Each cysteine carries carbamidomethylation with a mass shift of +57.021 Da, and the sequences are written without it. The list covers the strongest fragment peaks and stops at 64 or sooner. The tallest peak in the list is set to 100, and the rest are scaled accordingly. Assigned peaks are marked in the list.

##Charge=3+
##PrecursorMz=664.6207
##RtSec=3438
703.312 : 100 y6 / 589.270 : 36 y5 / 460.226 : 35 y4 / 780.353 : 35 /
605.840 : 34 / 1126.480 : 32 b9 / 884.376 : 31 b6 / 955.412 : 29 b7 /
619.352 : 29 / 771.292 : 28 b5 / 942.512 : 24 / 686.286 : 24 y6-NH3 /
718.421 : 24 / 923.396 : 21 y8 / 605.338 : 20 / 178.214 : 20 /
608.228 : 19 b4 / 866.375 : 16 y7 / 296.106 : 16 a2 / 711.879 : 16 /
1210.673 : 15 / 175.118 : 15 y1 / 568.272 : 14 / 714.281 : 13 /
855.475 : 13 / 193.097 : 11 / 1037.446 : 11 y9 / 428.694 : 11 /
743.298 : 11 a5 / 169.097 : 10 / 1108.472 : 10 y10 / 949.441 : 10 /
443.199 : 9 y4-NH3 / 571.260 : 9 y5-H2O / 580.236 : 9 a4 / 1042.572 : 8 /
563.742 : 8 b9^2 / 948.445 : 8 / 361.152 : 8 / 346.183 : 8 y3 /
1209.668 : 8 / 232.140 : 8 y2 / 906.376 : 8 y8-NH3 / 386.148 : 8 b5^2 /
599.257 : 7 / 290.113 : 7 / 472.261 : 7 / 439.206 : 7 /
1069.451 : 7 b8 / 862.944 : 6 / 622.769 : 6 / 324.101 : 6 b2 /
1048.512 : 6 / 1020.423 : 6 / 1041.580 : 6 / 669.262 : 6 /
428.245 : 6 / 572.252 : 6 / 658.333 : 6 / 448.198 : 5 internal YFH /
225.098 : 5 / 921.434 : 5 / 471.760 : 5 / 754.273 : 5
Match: CYFHYLANGYNENNGR, 99%
PTMs: only the fixed ones
Molecular formula: C87H118N26O27S
Theoretical neutral mass: 1990.8380 Da
Error: +1.1 ppm
Intensity explained: 55%
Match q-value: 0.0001
Residues the ladder does not order: C1-Y2, F3-H4

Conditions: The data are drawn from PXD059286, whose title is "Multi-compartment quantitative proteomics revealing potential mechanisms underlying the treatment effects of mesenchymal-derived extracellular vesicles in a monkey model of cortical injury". The sample was taken from Macaca mulatta. Sample details: material: depleted plasma; health: cortical injury of primary motor cortex; time: 14 days after injury (before second infusion). Digestion enzyme: trypsin. Spectra from Orbitrap Fusion Lumos, fragmentation method HCD.